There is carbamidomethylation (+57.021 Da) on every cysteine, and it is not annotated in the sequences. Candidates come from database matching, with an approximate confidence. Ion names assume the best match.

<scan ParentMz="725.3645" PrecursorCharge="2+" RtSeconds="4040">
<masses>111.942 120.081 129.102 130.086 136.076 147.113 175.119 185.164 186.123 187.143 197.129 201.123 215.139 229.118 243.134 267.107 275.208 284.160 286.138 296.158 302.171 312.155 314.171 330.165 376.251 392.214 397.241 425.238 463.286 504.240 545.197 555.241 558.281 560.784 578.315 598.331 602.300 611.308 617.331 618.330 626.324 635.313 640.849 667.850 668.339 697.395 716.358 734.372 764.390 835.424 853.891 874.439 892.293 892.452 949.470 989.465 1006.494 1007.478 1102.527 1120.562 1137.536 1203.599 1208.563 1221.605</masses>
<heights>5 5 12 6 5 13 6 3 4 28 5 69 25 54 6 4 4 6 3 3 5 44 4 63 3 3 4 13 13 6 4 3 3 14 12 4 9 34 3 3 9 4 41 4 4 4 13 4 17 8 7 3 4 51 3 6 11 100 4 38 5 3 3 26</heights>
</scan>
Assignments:
129.102 y1-18
130.086 y1-17
147.113 y1
187.143 int. LT-28
197.129 int. LT-18
201.123 a2
215.139 int. LT
229.118 b2
275.208 y2
286.138 int. IDG
302.171 a3
312.155 b3-18
330.165 b3
376.251 y3
425.238 b4-18
463.286 y4
504.240 y9(2+)
558.281 b5
560.784 y10(2+)
578.315 y5
602.300 y11-18(2+)
611.308 y11(2+)
667.850 y12(2+)
716.358 prec-18(2+)
764.390 y6
835.424 y7
874.439 y8-18
892.452 y8
989.465 y9-18
1007.478 y9
1120.562 y10
1203.599 y11-18
1221.605 y11
Best hit: DLTIDGAWDSTKK
Estimated confidence: 99%
Other candidates: none found
Modified residues: none | Monoisotopic mass: 1448.7147 Da | Precursor mass error: -0.2 ppm | Intensity explained: 80% | Backbone bonds with an ion: 12 of 12

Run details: The sample derives from Marchantia polymorpha. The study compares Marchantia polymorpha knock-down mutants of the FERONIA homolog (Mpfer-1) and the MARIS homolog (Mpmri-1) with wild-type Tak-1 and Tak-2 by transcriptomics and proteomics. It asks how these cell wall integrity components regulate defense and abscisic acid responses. Sample conditions: run type: fraction series; material: thallus with rhizoids; pooled conditions: Tak-1, Tak-2, Mpfer-1, Mpmri-1; extract: strong cation exchange fractionation; fraction: SCX fraction 6. Proteolytic enzyme: trypsin. Fragmentation was carried out by HCD, with Q Exactive Plus as the instrument.